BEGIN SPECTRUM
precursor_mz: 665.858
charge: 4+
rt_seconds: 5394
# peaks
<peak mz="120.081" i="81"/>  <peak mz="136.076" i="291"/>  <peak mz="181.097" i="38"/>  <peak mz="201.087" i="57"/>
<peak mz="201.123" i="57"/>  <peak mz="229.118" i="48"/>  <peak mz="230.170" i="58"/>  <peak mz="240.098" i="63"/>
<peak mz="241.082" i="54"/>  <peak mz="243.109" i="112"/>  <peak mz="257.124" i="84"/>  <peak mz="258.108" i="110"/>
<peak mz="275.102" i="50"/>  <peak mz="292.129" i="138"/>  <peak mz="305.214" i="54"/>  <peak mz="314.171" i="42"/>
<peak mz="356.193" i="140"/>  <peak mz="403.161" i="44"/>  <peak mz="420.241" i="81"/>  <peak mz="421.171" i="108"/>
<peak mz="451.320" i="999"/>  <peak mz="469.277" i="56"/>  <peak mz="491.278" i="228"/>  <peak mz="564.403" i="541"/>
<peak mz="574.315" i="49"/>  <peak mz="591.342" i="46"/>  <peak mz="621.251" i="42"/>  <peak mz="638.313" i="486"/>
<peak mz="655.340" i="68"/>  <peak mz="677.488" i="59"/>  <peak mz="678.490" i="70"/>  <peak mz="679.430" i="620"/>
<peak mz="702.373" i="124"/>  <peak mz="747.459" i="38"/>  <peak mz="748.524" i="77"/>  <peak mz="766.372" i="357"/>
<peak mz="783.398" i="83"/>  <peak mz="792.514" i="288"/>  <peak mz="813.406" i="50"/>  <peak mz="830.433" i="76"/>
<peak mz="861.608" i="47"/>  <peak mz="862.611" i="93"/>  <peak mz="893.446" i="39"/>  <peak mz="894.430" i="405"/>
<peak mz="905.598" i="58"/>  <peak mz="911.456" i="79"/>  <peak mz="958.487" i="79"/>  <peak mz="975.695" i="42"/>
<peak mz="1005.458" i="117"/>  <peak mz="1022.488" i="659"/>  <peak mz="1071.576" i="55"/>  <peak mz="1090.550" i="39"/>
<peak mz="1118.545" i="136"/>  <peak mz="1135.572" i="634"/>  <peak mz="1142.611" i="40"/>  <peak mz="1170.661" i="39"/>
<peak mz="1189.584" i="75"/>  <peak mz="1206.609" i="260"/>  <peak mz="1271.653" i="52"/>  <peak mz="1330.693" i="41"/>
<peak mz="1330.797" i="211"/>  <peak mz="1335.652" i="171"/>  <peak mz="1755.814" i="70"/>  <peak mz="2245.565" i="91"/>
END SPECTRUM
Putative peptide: [TMTpro]-DAM[Oxidation]QQQLAEYQELLDIK[TMTpro], near certain
Mods: a TMTpro tag on the N-terminus, oxidation on M3 and a TMTpro tag on K17
Backbone bonds with an ion: 14 of 16
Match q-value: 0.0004
Protein: Lamin B2 (Lmnb2, D3ZLC1)
Location: 361-377
Taxon: Rattus norvegicus
Observed mass: 2659.403 Da
Explained peaks: 451.32 = y1 +K[TMTpro] | 564.40 = y2 +I | 679.43 = y3 +D | 792.51 = y4 +L | 905.60 = y5 +L | 420.24 = b1 +[TMTpro]-D | 491.28 = b2 +A | 638.31 = b3 +M[Oxidation] | 766.37 = b4 +Q | 894.43 = b5 +Q | 1022.49 = b6 +Q | 1135.57 = b7 +L | 1206.61 = b8 +A | 1335.65 = b9 +E | 1755.81 = b12 +YQE | 574.32 = b3-CH4SO | 702.37 = b4-CH4SO | 830.43 = b5-CH4SO | 958.49 = b6-CH4SO | 1005.46 = b6-NH3 | 1071.58 = b7-CH4SO | 1118.55 = b7-NH3 | 1142.61 = b8-CH4SO | 1189.58 = b8-NH3 | 1271.65 = b9-CH4SO | 201.09 = int(AE) | 201.12 = int(LD-CO) | 229.12 = int(LD) | 240.10 = int(QE-H2O) | 257.12 = int(QQ) | 258.11 = int(QE) | 292.13 = int(YQ) | 314.17 = int(LAE) | 403.16 = int(EYQ-H2O) | 421.17 = int(EYQ) | 136.08 = immonium Y | 305.21 = intact tag

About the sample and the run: Derived from Rattus norvegicus. Experimental condition: material: hippocampus; time: young adult (8 weeks old at start); tmt mix: ethanol gavage and water gavage rats; fraction: 18. Proteins were cut into peptides with trypsin. The spectra were recorded on Q Exactive HF.